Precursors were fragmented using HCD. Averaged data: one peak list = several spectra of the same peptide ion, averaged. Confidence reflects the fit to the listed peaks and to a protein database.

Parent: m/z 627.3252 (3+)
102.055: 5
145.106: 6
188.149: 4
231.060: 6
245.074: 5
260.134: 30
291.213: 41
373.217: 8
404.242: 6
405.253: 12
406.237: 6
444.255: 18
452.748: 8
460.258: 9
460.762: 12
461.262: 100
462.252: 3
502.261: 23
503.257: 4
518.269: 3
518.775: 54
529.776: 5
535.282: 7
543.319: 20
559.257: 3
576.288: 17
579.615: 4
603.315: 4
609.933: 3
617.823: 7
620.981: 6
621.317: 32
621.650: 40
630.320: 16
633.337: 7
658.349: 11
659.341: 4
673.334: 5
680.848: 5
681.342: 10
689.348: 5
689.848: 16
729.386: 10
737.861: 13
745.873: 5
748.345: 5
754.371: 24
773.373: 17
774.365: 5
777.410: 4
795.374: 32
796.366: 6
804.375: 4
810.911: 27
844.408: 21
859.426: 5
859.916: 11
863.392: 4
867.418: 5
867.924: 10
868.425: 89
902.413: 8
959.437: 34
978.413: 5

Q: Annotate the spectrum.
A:
m/z 291.213: y1
m/z 406.237: y2
m/z 535.282: y3
m/z 404.242: y4^2+
m/z 461.262: y5^2+
m/z 518.775: y6^2+
m/z 576.288: y7^2+
m/z 689.848: y9^2+
m/z 754.371: y10^2+
m/z 503.257: y10^3+
m/z 810.911: y11^2+
m/z 260.134: b1
m/z 373.217: b2
m/z 502.261: b3
m/z 630.320: b4
m/z 729.386: b5
m/z 844.408: b6
m/z 959.437: b7
m/z 673.334: b9^2+
m/z 737.861: b10^2+
m/z 795.374: b11^2+
m/z 452.748: y5-NH3^2+
m/z 680.848: y9-H2O^2+
m/z 681.342: y9-NH3^2+
m/z 621.317: precursor-H2O^3+
m/z 621.650: precursor-NH3^3+
m/z 231.060: internal DD
m/z 245.074: internal ED
m/z 102.055: imm E
m/z 145.106: tag ion

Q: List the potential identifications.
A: [+144.1021]-DIEQVDDNK[+144.1021]EDK[+144.1021] (confident)